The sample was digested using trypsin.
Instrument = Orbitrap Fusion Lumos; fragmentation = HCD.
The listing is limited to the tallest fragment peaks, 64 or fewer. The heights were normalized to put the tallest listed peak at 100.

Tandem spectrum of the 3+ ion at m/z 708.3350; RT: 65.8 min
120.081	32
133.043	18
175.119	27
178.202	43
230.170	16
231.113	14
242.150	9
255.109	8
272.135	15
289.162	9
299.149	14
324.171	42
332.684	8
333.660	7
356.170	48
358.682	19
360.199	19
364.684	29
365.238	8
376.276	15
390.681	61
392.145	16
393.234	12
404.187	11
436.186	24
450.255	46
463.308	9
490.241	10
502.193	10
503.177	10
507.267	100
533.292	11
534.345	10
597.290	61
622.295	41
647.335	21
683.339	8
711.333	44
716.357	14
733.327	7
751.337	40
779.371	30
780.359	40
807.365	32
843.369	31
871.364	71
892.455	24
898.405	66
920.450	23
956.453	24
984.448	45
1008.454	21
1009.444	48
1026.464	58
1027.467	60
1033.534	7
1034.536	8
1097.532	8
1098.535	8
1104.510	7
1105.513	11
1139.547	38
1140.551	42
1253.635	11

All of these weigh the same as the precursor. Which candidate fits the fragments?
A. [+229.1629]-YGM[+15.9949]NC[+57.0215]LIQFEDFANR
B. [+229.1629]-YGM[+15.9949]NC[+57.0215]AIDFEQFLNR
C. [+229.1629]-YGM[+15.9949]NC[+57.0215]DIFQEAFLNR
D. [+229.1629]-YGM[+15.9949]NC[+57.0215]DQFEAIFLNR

Answer: A ([+229.1629]-YGM[+15.9949]NC[+57.0215]LIQFEDFANR). A count of matched b and y ions gives 16 for A, 7 for B, 7 for C and 7 for D.

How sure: near certain
Fragment ions: 175.119 y1+, 289.162 y2+, 360.199 y3+, 507.267 y4+, 622.295 y5+, 751.337 y6+, 898.405 y7+, 1026.464 y8+, 1139.547 y9+, 393.234 b1+, 450.255 b2+, 597.290 b3+, 711.333 b4+, 871.364 b5+, 984.448 b6+, 1097.532 b7+, 272.135 y2-NH3+, 490.241 y4-NH3+, 733.327 y6-H2O+, 1008.454 y8-H2O+, 1009.444 y8-NH3+, 533.292 b3-CH4SO+, 647.335 b4-CH4SO+, 807.365 b5-CH4SO+, 920.450 b6-CH4SO+, 1033.534 b7-CH4SO+, 365.238 a1+, 683.339 a4+, 843.369 a5+, 956.453 a6+, 242.150 internal-IQ, 392.145 internal-FED, 120.081 imm. F, 133.043 imm. C(cam), 230.170 intact tag, 1027.467 y8+ isotope, 1034.536 b7-CH4SO+ isotope, 1098.535 b7+ isotope, 1140.551 y9+ isotope